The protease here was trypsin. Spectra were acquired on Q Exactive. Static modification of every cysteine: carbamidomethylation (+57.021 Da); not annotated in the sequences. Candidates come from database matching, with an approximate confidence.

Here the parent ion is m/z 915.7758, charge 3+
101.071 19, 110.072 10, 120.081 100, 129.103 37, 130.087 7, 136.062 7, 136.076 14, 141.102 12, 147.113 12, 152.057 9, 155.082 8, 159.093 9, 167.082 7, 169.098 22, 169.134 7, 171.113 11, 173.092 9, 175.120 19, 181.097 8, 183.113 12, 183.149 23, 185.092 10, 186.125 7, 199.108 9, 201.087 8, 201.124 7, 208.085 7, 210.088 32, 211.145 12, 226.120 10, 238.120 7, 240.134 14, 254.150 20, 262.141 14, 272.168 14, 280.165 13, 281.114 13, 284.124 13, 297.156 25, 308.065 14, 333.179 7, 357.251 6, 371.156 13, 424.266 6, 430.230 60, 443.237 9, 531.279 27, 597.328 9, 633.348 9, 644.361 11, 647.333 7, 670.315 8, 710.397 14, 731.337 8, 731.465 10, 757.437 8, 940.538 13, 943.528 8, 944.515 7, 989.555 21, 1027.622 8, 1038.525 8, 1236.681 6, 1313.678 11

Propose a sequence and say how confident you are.
T[+79.9663]GS[+79.9663]PLGRPPLPAQPTGDWLITPADK (prob. 0.99)

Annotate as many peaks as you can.
imm(Q) = 101.071 | y1-H2O+ = 129.103 | y1-NH3+ = 130.087 | y1+ = 147.113 | imm(W) = 159.093 | y2+ = 262.141 | int PAD = 284.124 | int PAQ = 297.156 | b3-H3PO4+ = 308.065 | y3+ = 333.179 | int PTGD = 371.156 | int PLGR = 424.266 | y4+ = 430.230 | y5+ = 531.279 | y6+ = 644.361 | y8+ = 943.528 | b10-H3PO4+ = 1038.525 | y12+ = 1313.678

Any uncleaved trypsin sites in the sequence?
Missed sites: 0.